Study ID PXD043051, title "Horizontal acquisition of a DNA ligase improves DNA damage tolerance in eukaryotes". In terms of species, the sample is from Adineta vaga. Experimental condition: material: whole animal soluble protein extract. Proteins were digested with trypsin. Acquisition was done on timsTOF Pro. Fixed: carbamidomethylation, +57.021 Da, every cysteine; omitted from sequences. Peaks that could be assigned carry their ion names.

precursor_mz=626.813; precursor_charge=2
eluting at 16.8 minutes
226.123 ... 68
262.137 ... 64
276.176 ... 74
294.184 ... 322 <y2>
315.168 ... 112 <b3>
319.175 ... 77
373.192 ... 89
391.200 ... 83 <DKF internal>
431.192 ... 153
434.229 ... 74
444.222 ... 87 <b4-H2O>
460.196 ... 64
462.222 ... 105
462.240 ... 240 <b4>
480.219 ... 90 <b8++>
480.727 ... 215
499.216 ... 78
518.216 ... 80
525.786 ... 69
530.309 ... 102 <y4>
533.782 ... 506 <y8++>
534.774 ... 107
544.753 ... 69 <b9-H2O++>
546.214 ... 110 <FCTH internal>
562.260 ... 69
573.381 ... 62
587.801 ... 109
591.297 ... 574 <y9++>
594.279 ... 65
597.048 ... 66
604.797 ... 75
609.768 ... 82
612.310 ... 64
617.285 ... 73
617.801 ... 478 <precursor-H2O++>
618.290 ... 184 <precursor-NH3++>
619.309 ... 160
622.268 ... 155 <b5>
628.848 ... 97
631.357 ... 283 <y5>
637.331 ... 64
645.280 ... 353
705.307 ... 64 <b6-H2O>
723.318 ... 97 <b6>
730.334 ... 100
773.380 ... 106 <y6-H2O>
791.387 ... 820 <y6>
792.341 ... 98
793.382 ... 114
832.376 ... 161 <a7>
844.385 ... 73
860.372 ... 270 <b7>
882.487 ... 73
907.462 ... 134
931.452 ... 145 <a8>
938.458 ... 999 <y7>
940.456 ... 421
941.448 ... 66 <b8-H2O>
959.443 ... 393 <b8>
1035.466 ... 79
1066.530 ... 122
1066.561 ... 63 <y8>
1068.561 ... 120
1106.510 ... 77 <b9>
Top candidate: ADKFCTHVFK (99%)
Modifications: only the fixed ones | Theoretical neutral mass: 1251.6070 Da | Residues the ladder does not order: none